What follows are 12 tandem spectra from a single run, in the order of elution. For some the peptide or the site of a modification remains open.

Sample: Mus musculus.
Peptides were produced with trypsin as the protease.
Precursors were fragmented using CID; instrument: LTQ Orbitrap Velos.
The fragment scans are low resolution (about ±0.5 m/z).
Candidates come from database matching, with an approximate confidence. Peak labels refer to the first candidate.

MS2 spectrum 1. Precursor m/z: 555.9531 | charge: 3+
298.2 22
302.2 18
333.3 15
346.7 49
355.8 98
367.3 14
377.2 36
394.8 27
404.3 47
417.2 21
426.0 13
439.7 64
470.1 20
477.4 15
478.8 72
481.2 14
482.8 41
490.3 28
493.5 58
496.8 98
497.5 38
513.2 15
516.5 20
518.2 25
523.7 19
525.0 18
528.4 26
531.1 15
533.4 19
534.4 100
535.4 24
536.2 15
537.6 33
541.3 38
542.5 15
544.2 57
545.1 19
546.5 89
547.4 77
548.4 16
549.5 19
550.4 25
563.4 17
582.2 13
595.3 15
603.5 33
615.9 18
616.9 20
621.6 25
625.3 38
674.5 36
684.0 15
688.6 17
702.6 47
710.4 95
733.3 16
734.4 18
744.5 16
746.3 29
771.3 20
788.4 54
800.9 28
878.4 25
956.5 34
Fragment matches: 417.2 y3, 546.5 y4, 674.5 y5, 788.4 y6, 394.8 y6^2, 956.5 y8, 478.8 y8^2, 367.3 b1, 595.3 b3, 298.2 b3^2, 710.4 b4, 355.8 b4^2, 404.3 b5^2, 878.4 b6, 439.7 b6^2, 496.8 b7^2, 625.3 b9^2, 746.3 b11^2
Peptide candidates:
#1 (+229.16)-HLDDPANQEIER (confidence 0.99)
Bond coverage: 9 of 11
Taxon: Mus musculus
Stretches of unproven order: L2-D3, I10-E11

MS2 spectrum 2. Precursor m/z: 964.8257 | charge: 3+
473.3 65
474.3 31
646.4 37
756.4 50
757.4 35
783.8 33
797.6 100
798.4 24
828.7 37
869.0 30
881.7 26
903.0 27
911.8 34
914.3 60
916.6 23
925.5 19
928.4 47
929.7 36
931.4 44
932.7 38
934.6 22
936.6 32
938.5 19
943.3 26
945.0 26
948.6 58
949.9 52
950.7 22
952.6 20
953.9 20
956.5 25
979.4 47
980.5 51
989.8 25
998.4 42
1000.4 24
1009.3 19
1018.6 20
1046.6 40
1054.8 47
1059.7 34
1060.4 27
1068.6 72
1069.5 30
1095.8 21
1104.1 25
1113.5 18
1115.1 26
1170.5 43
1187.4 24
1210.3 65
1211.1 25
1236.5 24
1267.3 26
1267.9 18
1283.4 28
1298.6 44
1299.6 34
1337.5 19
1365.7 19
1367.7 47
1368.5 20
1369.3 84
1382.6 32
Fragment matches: 756.4 y4, 1298.6 y10, 828.7 y11^2, 1267.3 y18^2, 979.4 b6, 1236.5 b8, 797.6 b9^2, 881.7 b11^2, 989.8 b13^2, 1068.6 b15^2, 1113.5 y8-17, 473.3 y2 or b3, 1210.3 y16^2 or b17^2, 1299.6 y10 isotope
Peptide candidates:
#1 (+229.16)-EGGYC(+125.05)DQEK(+229.16)PASEGTPWPK(+229.16) as its M+1 isotope (confidence 0.99)
Bond coverage: 7 of 18
Taxon: Mus musculus
Stretches of unproven order: G2-D6, Q7-E8, P10-A11, S12-E13, G14-T15, P16-K19

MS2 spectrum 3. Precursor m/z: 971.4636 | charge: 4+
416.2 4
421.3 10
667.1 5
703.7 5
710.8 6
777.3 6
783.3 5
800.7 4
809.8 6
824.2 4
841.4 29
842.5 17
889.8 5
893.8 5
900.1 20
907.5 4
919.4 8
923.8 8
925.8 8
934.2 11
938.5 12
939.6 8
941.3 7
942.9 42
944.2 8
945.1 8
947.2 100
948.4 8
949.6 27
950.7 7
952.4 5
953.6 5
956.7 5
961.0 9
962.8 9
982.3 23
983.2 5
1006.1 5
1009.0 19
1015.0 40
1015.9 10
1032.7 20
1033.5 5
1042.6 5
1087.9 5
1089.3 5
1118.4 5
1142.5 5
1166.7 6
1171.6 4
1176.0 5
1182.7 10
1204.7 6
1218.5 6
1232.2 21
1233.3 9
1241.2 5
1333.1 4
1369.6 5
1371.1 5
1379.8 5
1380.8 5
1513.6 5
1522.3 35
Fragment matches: -
Peptide candidates: no confident match

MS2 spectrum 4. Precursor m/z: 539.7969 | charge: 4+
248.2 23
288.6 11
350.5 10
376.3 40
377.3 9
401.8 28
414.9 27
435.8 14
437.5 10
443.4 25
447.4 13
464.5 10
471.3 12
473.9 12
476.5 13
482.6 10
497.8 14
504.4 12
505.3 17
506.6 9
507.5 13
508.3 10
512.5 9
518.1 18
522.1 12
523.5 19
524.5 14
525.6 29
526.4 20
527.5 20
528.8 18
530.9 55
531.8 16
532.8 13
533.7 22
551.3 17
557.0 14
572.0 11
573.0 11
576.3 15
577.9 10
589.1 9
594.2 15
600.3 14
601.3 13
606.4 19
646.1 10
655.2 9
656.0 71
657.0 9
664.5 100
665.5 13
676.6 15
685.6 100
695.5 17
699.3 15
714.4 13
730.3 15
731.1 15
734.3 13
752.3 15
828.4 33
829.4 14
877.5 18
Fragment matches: 376.3 y1, 505.3 y2, 576.3 y3, 551.3 y8^2, 664.5 y10^2, 471.3 b2, 600.3 b3, 699.3 b4, 828.4 b5, 377.3 y1 isotope, 829.4 b5 isotope
Peptide candidates:
#1 (+229.16)-QLEVEPEGLEPEAEK(+229.16) as its M+1 isotope (confidence 0.99)
Bond coverage: 8 of 14
Taxon: Mus musculus
Stretches of unproven order: Q1-L2, P6-E7, G8-E12

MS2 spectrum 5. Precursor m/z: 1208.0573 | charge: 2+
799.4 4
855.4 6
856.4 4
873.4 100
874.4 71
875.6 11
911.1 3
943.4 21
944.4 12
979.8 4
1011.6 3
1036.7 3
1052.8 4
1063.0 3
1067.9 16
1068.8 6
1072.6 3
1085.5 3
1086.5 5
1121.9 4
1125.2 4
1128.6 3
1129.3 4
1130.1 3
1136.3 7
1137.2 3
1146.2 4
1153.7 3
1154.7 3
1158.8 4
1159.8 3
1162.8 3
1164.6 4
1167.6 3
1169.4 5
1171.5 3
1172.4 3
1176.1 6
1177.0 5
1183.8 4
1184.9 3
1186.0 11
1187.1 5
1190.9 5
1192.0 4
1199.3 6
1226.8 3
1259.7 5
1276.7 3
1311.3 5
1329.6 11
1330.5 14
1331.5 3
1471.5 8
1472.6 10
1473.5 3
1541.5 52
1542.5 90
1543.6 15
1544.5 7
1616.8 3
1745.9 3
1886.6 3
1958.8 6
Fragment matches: 873.4 y8, 1085.5 y10, 1471.5 y13, 943.4 b6, 1171.5 b7, 1329.6 b9, 1541.5 b11, 855.4 y8-18, 874.4 y8 isotope, 944.4 b6 isotope, 1172.4 b7 isotope
Peptide candidates:
#1 (+229.16)-AEVC(+125.05)ADC(+125.05)SAPDPGWASISR as its M+1 isotope (confidence 0.60)

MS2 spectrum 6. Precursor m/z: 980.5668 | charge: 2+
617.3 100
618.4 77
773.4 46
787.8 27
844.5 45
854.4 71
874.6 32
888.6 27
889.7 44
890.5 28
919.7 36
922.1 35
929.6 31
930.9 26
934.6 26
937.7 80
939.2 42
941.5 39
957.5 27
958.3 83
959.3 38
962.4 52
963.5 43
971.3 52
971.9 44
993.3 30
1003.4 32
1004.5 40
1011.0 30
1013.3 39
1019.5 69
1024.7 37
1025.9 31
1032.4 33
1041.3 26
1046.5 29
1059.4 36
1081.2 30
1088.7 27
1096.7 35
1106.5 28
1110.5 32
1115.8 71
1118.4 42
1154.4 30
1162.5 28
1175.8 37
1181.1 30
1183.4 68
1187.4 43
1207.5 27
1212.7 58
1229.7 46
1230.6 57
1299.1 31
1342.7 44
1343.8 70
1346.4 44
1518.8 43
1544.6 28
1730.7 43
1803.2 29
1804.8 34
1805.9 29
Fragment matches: 617.3 y4, 844.5 y6, 957.5 y7, 874.6 b5, 1229.7 b8, 1342.7 b9, 971.3 parent-18^2
Peptide candidates:
#1 (+229.16)-VLGFC(+125.05)QLNLPSGK(+229.16) as its M+1 isotope (confidence 0.65)

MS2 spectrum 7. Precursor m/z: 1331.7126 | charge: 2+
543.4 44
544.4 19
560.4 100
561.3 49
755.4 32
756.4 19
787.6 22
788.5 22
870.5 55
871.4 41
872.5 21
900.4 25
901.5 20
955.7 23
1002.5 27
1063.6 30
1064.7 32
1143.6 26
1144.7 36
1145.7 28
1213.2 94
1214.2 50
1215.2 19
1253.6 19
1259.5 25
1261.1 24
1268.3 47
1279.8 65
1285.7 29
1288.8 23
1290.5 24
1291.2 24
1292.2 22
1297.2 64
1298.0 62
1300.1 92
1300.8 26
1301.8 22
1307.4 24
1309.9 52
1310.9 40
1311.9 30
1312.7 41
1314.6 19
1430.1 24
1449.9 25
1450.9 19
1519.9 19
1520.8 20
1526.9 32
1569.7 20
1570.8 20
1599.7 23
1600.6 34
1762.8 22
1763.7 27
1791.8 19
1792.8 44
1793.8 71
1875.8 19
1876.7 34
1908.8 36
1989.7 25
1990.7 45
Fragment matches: 560.4 y3, 787.6 y5, 900.4 y6, 1063.6 y7, 1519.9 y10, 1792.8 y13, 543.4 b3, 755.4 b5, 870.5 b6, 1143.6 b9, 1599.7 b12, 1762.8 b13, 1875.8 b14, 544.4 b3 isotope, 561.3 y3 isotope, 756.4 b5 isotope, 1520.8 y10 isotope, 1763.7 b13 isotope
Peptide candidates:
#1 (+229.16)-LTVPDDMAAN(+0.98)C(+125.05)IYLNIPSK(+229.16) (confidence 0.85)
Bond coverage: 8 of 18
Taxon: Mus musculus
Stretches of unproven order: L1-V3, P4-D5, M7-A9, N10-I12, N15-I16, P17-K19

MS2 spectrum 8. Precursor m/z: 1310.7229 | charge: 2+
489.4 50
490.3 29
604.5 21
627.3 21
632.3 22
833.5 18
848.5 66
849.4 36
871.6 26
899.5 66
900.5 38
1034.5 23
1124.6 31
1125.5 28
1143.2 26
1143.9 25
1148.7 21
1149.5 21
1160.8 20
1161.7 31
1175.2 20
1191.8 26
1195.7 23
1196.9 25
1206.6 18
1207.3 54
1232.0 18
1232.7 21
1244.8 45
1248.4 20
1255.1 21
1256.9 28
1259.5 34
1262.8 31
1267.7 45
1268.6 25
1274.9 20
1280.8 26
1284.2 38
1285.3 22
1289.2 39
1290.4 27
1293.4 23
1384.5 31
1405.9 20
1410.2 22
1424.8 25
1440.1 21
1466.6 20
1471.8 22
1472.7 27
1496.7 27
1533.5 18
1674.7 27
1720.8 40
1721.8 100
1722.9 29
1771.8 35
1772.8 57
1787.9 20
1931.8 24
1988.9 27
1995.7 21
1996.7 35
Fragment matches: 489.4 y2, 848.5 y5, 1034.5 y7, 1148.7 y8, 1424.8 y10, 1720.8 y13, 632.3 b4, 899.5 b7, 1124.6 b9, 1195.7 b10, 1471.8 b12, 1771.8 b15, 871.6 a7, 849.4 y5 isotope, 900.5 b7 isotope, 1125.5 b9 isotope
Peptide candidates:
#1 (+229.16)-MTGLGPLPQALYNGEPFDLK(+229.16) as its M+1 isotope (confidence 0.85)
Bond coverage: 8 of 19
Taxon: Mus musculus
Stretches of unproven order: M1-L4, G5-L7, P8-Q9, L11-Y12, G14-E15, P16-D18, L19-K20

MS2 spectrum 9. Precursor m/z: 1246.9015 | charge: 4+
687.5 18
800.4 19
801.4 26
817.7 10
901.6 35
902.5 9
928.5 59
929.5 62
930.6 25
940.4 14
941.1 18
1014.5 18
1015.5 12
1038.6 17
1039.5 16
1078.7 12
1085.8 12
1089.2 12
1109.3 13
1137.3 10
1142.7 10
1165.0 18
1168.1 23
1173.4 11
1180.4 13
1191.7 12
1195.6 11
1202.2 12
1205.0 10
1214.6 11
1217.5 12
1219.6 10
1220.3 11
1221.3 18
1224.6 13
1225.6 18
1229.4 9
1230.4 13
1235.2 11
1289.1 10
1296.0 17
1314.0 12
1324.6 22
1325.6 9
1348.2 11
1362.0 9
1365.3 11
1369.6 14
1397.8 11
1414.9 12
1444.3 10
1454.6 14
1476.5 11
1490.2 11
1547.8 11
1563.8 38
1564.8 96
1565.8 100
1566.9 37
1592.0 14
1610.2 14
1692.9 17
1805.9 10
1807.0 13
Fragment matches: 1038.6 y14^2, 1089.2 y15^2, 1592.0 y23^2, 1014.5 b7, 1180.4 b17^2, 1454.6 b21^2, 901.6 b6 or b12^2, 1015.5 b7 isotope
Peptide candidates:
#1 (+229.16)-NSNENLLPGYLK(+229.16)PETMVMMWTPVPNTEMSWDK(+229.16)EGK(+229.16) as its M+1 isotope (confidence 0.85)
Bond coverage: 5 of 34
Taxon: Mus musculus
Stretches of unproven order: N1-L7, P8-K12, P13-V17, M18-W20, P22-K35

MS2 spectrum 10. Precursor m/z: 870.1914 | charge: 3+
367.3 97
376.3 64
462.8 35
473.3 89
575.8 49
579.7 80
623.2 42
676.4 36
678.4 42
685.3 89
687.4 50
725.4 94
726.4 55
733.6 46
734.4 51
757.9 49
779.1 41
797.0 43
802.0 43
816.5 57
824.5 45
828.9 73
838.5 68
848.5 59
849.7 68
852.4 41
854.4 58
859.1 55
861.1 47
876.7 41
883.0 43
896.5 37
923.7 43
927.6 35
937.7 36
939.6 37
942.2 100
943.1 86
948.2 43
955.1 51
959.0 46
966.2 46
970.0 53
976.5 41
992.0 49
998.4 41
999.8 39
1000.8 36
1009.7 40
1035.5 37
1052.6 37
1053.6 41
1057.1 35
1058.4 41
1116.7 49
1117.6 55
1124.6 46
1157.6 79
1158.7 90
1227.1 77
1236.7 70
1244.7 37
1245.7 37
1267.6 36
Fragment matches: 376.3 y1, 733.6 y2, 848.5 y3, 1157.6 y6, 1244.7 y7, 779.1 y10^2, 1057.1 y15^2, 725.4 b5, 824.5 b6, 923.7 b7, 1052.6 b8, 1236.7 b10, 1245.7 y7 isotope
Peptide candidates:
#1 (+229.16)-D(-18.01)GLLDVVEALQSPLVDK(+229.16)K(+229.16) (confidence 0.80)
#2 (+229.16)-DGLLD(-18.01)VVEALQSPLVDK(+229.16)K(+229.16) (confidence 0.05)
Taxon: Mus musculus

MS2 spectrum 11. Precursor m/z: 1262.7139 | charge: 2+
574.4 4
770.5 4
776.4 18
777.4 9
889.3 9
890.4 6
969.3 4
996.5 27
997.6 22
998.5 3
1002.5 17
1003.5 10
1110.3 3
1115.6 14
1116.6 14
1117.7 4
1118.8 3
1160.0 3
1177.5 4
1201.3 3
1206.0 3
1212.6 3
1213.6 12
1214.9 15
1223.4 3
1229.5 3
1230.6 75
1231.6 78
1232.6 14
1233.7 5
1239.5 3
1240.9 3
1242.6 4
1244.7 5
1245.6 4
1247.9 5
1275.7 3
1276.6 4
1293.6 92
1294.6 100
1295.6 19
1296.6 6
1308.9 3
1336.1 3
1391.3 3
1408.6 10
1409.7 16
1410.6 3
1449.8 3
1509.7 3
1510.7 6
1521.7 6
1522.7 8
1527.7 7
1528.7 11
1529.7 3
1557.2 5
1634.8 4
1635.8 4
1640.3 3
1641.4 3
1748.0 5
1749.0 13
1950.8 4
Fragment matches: 996.5 y9, 1293.6 y12, 1408.6 y13, 1521.7 y14, 1634.8 y15, 1748.0 y16, 574.4 b3, 776.4 b5, 889.3 b6, 1002.5 b7, 1115.6 b8, 1230.6 b9, 1527.7 b12, 1275.7 y12-18, 1276.6 y12-17, 1212.6 b9-18, 1213.6 b9-17, 1509.7 b12-18, 1510.7 b12-17, 777.4 b5 isotope, 890.4 b6 isotope, 997.6 y9 isotope, 1003.5 b7 isotope, 1635.8 y15 isotope
Peptide candidates:
#1 (+229.16)-NMVSDLLIDPSLPPQVISSLR as its M+1 isotope (confidence 0.90)
Bond coverage: 7 of 20
Taxon: Mus musculus
Stretches of unproven order: N1-V3, S4-D5, P10-L12, P13-R21

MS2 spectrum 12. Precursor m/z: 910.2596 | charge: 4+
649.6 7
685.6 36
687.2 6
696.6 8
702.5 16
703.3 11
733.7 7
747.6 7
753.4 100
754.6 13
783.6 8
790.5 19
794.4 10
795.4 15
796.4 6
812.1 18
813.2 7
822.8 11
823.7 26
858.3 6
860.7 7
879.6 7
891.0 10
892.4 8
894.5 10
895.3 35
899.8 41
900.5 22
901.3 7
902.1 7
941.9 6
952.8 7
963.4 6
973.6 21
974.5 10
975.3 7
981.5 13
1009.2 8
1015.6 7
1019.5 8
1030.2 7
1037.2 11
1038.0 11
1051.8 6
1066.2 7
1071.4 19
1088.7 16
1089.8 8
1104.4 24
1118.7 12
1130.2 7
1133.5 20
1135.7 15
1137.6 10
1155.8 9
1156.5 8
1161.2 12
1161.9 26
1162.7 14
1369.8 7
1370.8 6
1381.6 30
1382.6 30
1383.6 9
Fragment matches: -
Peptide candidates: none found